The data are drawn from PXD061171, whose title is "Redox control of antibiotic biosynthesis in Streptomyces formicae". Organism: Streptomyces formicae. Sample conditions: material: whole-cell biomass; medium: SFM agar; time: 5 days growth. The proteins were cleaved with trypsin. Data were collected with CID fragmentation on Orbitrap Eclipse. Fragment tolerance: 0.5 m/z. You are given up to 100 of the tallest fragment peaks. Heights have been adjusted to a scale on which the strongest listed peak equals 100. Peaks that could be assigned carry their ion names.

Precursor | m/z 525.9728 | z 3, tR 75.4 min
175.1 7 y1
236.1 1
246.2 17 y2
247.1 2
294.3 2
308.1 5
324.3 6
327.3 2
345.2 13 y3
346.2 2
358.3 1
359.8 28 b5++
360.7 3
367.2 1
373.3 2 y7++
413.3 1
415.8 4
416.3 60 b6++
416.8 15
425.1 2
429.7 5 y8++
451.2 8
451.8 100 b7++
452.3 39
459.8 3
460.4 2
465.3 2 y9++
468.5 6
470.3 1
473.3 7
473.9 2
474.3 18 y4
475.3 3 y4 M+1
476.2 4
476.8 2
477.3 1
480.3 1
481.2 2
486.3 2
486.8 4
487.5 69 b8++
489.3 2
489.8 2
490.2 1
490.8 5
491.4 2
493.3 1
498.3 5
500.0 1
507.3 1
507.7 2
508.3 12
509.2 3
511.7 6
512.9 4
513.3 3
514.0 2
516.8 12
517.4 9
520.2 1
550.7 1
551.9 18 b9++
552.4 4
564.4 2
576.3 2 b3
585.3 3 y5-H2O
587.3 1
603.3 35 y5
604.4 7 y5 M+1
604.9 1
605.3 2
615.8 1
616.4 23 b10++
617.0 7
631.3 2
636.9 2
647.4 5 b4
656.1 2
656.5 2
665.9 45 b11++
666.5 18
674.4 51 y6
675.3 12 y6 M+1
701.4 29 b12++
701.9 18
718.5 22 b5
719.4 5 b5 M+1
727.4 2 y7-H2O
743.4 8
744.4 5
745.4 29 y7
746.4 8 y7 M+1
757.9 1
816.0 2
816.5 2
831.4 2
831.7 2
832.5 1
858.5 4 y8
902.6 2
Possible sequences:
1) [TMTpro]-ATVAALAAEEVAR	99%
Modified residues: a TMTpro tag on the N-terminus
Formula: C62[13C]7H119N17[15N]2O22
Monoisotopic mass: 1574.8953 Da
Precursor mass error: +0.8 ppm
Explained intensity: 68%
Source protein: N-acetyltransferase domain-containing protein (KY5_1330c, A0A291Q4B3)
Position in protein: 65-77